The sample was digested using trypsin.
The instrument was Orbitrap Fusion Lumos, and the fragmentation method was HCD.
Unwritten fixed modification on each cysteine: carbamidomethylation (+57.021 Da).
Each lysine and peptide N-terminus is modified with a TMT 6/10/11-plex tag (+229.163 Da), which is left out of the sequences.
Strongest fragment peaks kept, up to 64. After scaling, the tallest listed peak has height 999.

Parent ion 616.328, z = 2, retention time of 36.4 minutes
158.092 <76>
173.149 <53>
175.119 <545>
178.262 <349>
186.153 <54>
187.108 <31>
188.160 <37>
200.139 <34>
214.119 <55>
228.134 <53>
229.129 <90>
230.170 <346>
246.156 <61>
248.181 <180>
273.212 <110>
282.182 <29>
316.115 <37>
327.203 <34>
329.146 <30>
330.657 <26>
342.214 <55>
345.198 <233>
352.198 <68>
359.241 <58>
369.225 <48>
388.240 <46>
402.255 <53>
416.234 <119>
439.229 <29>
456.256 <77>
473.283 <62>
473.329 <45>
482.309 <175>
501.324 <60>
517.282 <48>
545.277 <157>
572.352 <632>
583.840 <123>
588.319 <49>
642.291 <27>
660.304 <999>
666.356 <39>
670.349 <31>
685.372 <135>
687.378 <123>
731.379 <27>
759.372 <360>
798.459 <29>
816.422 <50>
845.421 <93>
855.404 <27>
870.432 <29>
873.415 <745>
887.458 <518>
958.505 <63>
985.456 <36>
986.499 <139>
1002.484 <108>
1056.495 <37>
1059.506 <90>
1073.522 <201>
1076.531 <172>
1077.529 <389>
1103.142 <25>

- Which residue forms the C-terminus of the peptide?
  R, that is, arginine.

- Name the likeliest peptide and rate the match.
  DAEDVNLAR
Confidence in the match: secure

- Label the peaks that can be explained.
  m/z 175.119: y1
m/z 246.156: y2
m/z 359.241: y3
m/z 473.283: y4
m/z 572.352: y5
m/z 687.378: y6
m/z 816.422: y7
m/z 887.458: y8
m/z 345.198: b1
m/z 416.234: b2
m/z 545.277: b3
m/z 660.304: b4
m/z 759.372: b5
m/z 873.415: b6
m/z 986.499: b7
m/z 158.092: y1-NH3
m/z 229.129: y2-NH3
m/z 342.214: y3-NH3
m/z 456.256: y4-NH3
m/z 670.349: y6-NH3
m/z 870.432: y8-NH3
m/z 642.291: b4-H2O
m/z 855.404: b6-H2O
m/z 388.240: a2
m/z 517.282: a3
m/z 731.379: a5
m/z 845.421: a6
m/z 958.505: a7
m/z 200.139: NL-CO internal
m/z 214.119: VN internal
m/z 228.134: NL internal
m/z 316.115: AED internal
m/z 327.203: VNL internal
m/z 329.146: DVN internal
m/z 230.170: cleaved tag

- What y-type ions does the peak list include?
  y1, y2, y3, y4, y5, y6, y7 and y8.

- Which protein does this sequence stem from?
  tRNA (uracil-5-)-methyltransferase homolog A (Trmt2a, G3HEQ2), residues 15 to 23.

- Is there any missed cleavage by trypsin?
  Missed sites: 0.